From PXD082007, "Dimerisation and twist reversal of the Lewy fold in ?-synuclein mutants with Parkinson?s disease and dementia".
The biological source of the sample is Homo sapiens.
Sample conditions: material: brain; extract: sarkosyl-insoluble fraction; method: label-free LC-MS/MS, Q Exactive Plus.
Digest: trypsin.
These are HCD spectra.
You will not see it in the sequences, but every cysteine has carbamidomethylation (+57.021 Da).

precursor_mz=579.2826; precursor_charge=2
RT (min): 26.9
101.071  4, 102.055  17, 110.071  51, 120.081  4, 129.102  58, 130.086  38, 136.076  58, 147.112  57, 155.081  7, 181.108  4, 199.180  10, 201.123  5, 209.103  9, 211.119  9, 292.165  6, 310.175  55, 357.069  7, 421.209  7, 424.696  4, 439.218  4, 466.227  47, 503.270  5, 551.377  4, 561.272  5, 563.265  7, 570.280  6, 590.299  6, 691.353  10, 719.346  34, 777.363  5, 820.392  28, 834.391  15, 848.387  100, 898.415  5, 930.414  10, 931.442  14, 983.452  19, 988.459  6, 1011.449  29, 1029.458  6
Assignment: ARGAFSEEYK [0.99]
Elemental formula: C51H76N14O17 | Precursor error: -0.6 ppm | Explained intensity: 73% | Bonds covered: 6 of 9 | From protein: 2',3'-cyclic-nucleotide 3'-phosphodiesterase (CNP, P09543) | Position in protein: 92-101 | Precursor neutral mass: 1156.551 Da
Labelled peaks:
101.071  4 n/a, 102.055  17 imm E, 110.071  51 n/a, 120.081  4 imm F, 129.102  58 y1-H2O, 130.086  38 y1-NH3, 136.076  58 imm Y, 147.112  57 y1, 155.081  7 n/a, 181.108  4 n/a, 199.180  10 n/a, 201.123  5 n/a, 209.103  9 n/a, 211.119  9 b2-NH3, 292.165  6 y2-H2O, 310.175  55 y2, 357.069  7 n/a, 421.209  7 y3-H2O, 424.696  4 b8++, 439.218  4 y3, 466.227  47 n/a, 503.270  5 b5, 551.377  4 n/a, 561.272  5 n/a, 563.265  7 n/a, 570.280  6 p-H2O++, 590.299  6 b6, 691.353  10 a7, 719.346  34 b7, 777.363  5 n/a, 820.392  28 a8, 834.391  15 n/a, 848.387  100 b8, 898.415  5 n/a, 930.414  10 y8, 931.442  14 n/a, 983.452  19 a9, 988.459  6 n/a, 1011.449  29 b9, 1029.458  6 n/a